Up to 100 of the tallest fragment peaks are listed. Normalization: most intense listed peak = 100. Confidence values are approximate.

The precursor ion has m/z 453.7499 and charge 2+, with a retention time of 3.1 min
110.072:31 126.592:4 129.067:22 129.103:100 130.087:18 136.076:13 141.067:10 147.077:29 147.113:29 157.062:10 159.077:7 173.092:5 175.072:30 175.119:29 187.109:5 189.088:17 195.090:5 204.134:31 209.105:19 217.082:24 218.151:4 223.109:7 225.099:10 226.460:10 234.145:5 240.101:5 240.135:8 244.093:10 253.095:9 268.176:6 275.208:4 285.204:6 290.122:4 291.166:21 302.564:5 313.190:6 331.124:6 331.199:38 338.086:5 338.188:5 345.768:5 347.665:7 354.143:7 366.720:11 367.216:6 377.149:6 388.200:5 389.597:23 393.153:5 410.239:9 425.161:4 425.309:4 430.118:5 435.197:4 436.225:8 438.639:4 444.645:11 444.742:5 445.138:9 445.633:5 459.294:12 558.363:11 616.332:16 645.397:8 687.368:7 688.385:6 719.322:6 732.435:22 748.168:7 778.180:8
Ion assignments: y1 +K = 147.113, y2 +S = 234.145, y3 +P = 331.199, y4 +K = 459.294, y5 +V = 558.363, y6 +S = 645.397, y7 +S = 732.435, y7²⁺ = 366.720, y8²⁺ +S = 410.239, b2 +SS = 175.072, y1-H2O = 129.103, y1-NH3 = 130.087, y3-H2O = 313.190, b2-H2O = 157.062, b3-H2O = 244.093, b4-H2O = 331.124, a2 = 147.077, p-H2O²⁺ = 444.742
Peptide: SSSSVKPSK (0.99)
Formula: C37H67N11O15; Precursor error: +3.8 ppm; Share of listed intensity explained: 42%; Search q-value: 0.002; Precursor neutral mass: 905.485 Da; Order taken from the database: none

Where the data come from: Enzymatic digestion was performed using trypsin. Frag. method: HCD.